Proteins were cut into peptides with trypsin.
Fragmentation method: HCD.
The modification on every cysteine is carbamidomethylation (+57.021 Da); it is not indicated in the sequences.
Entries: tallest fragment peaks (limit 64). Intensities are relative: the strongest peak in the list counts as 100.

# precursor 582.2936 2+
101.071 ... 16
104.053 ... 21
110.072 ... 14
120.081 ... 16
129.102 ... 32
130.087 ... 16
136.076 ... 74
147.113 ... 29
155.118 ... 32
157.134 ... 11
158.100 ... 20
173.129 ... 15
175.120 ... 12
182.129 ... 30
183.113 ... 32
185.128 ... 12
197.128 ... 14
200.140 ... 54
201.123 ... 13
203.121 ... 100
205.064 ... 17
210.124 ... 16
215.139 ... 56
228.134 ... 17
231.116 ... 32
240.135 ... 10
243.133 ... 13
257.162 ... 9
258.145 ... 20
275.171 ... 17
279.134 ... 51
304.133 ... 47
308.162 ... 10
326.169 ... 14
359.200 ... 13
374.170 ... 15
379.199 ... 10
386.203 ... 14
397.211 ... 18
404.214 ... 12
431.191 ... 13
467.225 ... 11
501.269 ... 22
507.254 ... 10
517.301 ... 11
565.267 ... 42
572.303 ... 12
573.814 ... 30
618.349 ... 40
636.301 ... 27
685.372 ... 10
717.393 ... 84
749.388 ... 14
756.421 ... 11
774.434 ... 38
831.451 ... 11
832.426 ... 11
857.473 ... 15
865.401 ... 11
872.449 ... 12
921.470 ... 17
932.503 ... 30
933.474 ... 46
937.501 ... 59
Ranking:
* VMTDPLTGSSR (99%)
Monoisotopic mass: 1162.5652 Da | Cleavages seen: 5 of 10 | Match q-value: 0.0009 | Measured neutral mass: 1162.573 Da | Order taken from the database: V1-M2, P5-L6, T7-S10
Labelled peaks: immonium M = 104.053; y1 = 175.120; a2 = 203.121; b2 = 231.116; y7++ = 359.200; y5 = 507.254; y7 = 717.393; y8 = 832.426; y9 = 933.474